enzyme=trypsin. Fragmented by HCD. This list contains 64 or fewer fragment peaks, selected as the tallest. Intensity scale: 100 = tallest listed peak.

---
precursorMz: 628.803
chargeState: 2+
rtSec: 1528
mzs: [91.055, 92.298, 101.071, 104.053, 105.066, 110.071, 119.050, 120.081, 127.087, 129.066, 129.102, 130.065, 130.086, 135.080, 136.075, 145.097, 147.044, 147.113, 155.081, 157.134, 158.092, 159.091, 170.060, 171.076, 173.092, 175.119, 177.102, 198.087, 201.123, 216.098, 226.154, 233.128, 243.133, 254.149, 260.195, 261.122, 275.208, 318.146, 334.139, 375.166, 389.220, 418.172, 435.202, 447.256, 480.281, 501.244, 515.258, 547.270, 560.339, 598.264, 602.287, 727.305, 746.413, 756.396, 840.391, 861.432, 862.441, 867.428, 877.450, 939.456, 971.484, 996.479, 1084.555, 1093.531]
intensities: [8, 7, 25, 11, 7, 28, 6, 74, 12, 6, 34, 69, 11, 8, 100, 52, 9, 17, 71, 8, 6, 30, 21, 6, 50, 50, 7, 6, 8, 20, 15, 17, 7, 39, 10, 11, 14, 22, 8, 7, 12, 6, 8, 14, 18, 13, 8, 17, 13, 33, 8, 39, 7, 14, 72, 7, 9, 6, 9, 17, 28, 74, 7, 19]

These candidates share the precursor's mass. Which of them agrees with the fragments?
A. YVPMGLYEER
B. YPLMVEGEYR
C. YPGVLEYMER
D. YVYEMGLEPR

Answer: C
Ion matches (b and y): 3 for A, 5 for B, 11 for C and 3 for D.

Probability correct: 99%
Annotation:
m/z 104.053: imm(M)
m/z 136.075: imm(Y)
m/z 158.092: y(1)-NH3
m/z 175.119: y(1)
m/z 233.128: a(2)
m/z 254.149: int PGV
m/z 261.122: b(2)
m/z 318.146: b(3)
m/z 418.172: y(3)-NH3
m/z 435.202: y(3)
m/z 547.270: y(9)²⁺
m/z 598.264: y(4)
m/z 727.305: y(5)
m/z 840.391: y(6)
m/z 939.456: y(7)
m/z 996.479: y(8)
m/z 1093.531: y(9)